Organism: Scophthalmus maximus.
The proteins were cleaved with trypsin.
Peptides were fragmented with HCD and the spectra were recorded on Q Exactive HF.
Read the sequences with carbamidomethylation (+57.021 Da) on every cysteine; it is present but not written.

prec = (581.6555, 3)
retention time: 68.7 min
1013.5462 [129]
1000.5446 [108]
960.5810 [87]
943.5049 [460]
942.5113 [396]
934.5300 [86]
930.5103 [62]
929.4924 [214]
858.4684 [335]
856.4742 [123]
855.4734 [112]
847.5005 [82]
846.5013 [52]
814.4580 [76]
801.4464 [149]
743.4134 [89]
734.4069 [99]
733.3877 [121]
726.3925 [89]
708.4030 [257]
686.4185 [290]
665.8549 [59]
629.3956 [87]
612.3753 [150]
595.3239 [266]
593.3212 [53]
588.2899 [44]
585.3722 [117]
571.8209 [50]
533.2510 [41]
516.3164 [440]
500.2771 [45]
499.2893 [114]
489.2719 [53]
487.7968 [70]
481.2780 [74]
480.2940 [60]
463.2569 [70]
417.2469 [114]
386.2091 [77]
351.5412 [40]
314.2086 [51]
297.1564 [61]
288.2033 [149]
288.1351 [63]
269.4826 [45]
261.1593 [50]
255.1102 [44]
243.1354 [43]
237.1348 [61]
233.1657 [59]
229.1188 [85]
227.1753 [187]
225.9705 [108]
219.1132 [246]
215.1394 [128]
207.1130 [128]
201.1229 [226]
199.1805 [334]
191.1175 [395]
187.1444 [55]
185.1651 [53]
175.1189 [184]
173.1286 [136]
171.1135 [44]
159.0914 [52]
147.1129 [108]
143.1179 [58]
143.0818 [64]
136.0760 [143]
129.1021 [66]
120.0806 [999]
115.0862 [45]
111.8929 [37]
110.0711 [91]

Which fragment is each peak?
y_1 at 175.1189 | y_2 at 288.2033 | y_3 at 417.2469 | y_4 at 516.3164 | y_5 at 629.3956 | y_6 at 686.4185 | y_7 at 801.4464 | y_8 at 858.4684 | y_10 at 1000.5446 | b_2 at 227.1753 | b_5 at 499.2893 | b_6 at 612.3753 | b_7 at 743.4134 | b_8 at 814.4580 | b_10 at 942.5113 | b_5-H2O at 481.2780 | b_7-NH3 at 726.3925 | a_2 at 199.1805

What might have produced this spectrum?
LIANSLMAAGDGLVELR
Match probability: 99%
Not ruled out: nothing close

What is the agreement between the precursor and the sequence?
The m/z calculates to 581.6538, so the error is +2.9 ppm.

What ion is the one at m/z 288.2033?
m/z 288.2033 is labelled y_2, which refers to the last 2 residues (LR), charge 1+.

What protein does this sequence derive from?
Prohibitin (F2P81_015351, A0A6A4SPQ5), residues 289 to 305 (shared; other genes: 1).

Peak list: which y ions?
y1, y2, y3, y4, y5, y6, y7, y8 and y10.